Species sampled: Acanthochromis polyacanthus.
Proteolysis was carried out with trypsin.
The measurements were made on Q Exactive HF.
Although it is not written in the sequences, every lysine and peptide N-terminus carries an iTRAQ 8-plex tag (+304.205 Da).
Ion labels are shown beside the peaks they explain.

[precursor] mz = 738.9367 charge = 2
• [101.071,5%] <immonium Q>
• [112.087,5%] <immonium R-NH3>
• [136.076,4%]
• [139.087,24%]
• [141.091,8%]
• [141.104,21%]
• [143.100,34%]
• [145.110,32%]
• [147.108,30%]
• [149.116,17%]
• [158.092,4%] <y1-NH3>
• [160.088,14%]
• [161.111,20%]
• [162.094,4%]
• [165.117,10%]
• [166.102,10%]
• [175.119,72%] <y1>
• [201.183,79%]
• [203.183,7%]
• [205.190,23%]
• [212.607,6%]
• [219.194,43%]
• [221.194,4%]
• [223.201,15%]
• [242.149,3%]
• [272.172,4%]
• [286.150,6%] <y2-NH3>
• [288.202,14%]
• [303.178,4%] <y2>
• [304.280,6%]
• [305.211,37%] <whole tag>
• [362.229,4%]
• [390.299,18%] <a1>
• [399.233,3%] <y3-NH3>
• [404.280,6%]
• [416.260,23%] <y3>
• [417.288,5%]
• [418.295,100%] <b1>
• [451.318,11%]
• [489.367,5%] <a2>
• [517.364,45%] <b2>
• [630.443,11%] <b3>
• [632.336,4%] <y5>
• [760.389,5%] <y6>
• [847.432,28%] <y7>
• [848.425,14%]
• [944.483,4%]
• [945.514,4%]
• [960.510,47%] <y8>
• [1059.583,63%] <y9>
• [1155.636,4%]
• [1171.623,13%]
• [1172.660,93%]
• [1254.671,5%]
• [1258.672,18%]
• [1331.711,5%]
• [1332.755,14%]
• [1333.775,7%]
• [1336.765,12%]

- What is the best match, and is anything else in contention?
  LVLSQSELQR [0.99]

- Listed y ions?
  y1, y2, y3, y5, y6, y7, y8 and y9.

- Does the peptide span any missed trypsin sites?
  It has none.

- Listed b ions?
  b1, b2 and b3.